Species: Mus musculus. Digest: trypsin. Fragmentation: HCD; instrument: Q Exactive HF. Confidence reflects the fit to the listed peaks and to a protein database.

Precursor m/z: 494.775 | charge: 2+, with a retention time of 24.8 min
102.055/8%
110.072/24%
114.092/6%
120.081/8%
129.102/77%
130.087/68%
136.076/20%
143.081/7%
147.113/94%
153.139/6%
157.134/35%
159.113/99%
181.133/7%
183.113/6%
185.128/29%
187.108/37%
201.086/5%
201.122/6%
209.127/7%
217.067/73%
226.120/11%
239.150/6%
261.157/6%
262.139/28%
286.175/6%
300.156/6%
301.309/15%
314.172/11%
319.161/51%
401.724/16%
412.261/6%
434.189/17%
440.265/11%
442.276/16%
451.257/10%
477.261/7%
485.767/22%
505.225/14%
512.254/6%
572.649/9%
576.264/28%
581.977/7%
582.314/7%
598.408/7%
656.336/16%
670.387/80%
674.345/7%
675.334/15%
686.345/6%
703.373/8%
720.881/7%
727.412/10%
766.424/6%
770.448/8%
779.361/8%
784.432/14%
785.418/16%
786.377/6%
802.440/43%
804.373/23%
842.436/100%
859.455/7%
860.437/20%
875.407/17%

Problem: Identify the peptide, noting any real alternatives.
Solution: SVVRLDGDK (very high)

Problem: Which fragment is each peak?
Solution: 147.113 (y1), 262.139 (y2), 319.161 (y3), 434.189 (y4), 703.373 (y6), 802.440 (y7), 401.724 (y7++), 451.257 (y8++), 187.108 (b2), 286.175 (b3), 442.276 (b4), 670.387 (b6), 727.412 (b7), 842.436 (b8), 129.102 (y1-H2O), 130.087 (y1-NH3), 686.345 (y6-NH3), 784.432 (y7-H2O), 785.418 (y7-NH3), 159.113 (a2), 485.767 (parent-H2O++)

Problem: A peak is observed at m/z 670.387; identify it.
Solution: The peak at m/z 670.387 belongs to b6, i.e. the first 6 residues (SVVRLD), charge 1+.

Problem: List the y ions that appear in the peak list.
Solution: y1, y2, y3, y4, y6, y7 and y8.

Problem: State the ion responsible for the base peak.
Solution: m/z 842.436 is b8: the first 8 residues (SVVRLDGD), charge 1+.